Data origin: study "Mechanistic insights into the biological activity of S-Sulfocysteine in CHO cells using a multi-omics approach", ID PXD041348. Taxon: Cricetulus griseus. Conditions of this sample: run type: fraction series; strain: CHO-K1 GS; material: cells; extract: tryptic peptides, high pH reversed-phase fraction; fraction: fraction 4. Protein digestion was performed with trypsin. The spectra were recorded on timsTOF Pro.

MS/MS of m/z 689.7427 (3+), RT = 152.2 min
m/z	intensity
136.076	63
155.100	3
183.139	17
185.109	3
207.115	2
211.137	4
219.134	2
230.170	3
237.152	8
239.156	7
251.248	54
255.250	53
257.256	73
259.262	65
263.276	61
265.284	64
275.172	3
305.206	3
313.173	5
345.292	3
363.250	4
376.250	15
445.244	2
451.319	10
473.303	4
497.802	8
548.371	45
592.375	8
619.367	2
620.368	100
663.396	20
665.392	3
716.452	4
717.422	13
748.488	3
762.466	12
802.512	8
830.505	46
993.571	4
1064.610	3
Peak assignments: 451.32 = y1 +K[+304.2071], 548.37 = y2 +P, 663.40 = y3 +D, 762.47 = y4 +V, 376.25 = b1 +[+304.2071]-A, 473.30 = b2 +P, 620.37 = b3 +F, 717.42 = b4 +P, 830.51 = b5 +L, 993.57 = b6 +Y, 1064.61 = b7 +A, 592.38 = a3, 802.51 = a5, 445.24 = internal PLYA, 136.08 = Y immonium
Putative IDs: {"[+304.2071]-APFPLYALQVDPK[+304.2071]": "very strong"}
Elemental formula: C87[13C]14H157N17[15N]4O24; Theoretical neutral mass: 2066.2061 Da; Mass error: +0.1 ppm; Backbone bonds with an ion: 11 of 12; Protein match: Prolactin regulatory element-binding protein (Preb, G3GXS8); Position in protein: 12-24; Taxon: Cricetulus griseus